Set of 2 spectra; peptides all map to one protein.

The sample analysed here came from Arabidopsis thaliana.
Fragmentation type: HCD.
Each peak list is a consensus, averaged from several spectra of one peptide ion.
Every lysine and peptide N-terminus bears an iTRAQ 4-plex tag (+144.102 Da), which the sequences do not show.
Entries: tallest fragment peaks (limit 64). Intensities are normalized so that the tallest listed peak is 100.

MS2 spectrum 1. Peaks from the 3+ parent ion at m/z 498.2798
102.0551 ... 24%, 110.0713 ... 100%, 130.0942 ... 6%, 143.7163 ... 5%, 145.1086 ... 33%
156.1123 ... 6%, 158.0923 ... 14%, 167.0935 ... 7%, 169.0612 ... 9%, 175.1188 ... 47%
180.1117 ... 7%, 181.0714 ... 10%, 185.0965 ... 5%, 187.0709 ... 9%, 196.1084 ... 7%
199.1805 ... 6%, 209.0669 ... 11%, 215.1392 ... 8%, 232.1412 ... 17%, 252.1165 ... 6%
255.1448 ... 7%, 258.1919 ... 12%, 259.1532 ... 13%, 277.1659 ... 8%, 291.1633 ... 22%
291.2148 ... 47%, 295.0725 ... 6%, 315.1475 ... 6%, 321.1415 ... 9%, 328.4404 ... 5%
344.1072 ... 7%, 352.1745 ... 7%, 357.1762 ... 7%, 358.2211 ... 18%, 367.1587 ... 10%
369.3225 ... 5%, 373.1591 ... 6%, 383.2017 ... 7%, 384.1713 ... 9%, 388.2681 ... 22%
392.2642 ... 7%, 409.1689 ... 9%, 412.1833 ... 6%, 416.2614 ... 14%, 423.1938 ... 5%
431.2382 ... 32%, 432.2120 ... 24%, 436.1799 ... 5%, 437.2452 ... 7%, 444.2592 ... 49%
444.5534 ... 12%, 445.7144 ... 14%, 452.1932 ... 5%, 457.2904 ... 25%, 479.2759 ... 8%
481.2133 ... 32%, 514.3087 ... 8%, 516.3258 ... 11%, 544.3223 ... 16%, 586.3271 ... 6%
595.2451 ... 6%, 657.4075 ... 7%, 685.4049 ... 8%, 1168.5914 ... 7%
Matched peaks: 102.06: Imm-E, 145.11: whole tag, 259.15: b1, 291.21: y1, 358.22: b2, 388.27: y2, 457.29: b3, 514.31: y4-18, 657.41: a5, 685.40: b5
Matches: {"NVVLDEFGSPK": 0.99}

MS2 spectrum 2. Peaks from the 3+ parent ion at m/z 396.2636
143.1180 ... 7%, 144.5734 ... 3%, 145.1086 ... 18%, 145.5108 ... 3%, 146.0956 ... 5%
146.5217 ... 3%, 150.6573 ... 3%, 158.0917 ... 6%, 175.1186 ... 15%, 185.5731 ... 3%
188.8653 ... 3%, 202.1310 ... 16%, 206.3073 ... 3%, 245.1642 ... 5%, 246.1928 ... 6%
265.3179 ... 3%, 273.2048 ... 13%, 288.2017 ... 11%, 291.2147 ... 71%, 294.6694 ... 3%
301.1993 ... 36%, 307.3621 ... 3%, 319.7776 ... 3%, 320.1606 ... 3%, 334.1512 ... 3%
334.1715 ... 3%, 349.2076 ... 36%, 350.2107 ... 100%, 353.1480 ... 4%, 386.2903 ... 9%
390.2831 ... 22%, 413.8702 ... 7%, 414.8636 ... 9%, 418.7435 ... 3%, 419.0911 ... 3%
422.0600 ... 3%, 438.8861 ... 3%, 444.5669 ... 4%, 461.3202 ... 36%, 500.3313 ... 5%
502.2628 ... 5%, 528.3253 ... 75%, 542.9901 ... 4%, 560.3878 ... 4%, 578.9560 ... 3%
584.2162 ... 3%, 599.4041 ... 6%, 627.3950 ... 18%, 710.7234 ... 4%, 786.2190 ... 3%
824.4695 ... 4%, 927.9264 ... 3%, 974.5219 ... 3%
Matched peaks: 145.11: whole tag, 202.13: b1, 273.20: a2, 291.21: y1, 301.20: b2, 386.29: a3, 390.28: y2, 461.32: y3, 500.33: a4, 528.33: b4, 560.39: y4, 599.40: a5, 627.40: b5
Matches: {"GVLNVVAVK": 0.99}

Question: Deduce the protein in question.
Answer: Chaperonin 60 subunit alpha 1, chloroplastic (CPN60A1, P21238).

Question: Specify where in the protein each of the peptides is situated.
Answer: NVVLDEFGSPK (82-92), GVLNVVAVK (313-321).

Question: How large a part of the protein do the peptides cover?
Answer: 20/586 residues (3%).